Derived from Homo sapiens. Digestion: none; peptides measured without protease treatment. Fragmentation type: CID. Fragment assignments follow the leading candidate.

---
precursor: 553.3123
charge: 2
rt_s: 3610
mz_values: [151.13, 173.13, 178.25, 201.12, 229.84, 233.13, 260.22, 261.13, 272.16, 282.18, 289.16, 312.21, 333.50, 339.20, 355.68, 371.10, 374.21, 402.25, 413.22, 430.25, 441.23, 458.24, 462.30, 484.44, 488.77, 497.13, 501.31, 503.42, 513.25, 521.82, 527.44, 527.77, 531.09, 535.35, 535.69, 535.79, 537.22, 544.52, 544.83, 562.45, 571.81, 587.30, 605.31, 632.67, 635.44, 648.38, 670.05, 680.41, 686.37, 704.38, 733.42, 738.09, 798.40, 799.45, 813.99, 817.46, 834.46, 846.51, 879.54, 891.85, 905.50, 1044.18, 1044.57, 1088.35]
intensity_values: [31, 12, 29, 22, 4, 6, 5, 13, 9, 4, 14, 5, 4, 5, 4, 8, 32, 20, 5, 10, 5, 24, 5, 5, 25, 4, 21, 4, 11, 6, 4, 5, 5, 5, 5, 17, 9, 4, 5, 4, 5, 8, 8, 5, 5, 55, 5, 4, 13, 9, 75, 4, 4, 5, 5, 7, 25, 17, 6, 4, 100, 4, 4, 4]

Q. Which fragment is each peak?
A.
y2 +NR: 289.16
y3 +I: 402.25
y4 +V: 501.31
y5 +F: 648.38
y6 +W: 834.46
y7 +A: 905.50
b2 +TV: 201.12
b3 +A: 272.16
b4 +W: 458.24
b5 +F: 605.31
b6 +V: 704.38
b7 +I: 817.46
b5-H2O: 587.30
b6-H2O: 686.37
b7-H2O: 799.45
a2: 173.13
a4: 430.25

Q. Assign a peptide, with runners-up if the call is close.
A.
* TVAWFVINR [0.99]

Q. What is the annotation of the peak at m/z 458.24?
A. m/z 458.24 is assigned as b4, that is, the first 4 residues (TVAW), charge 1+.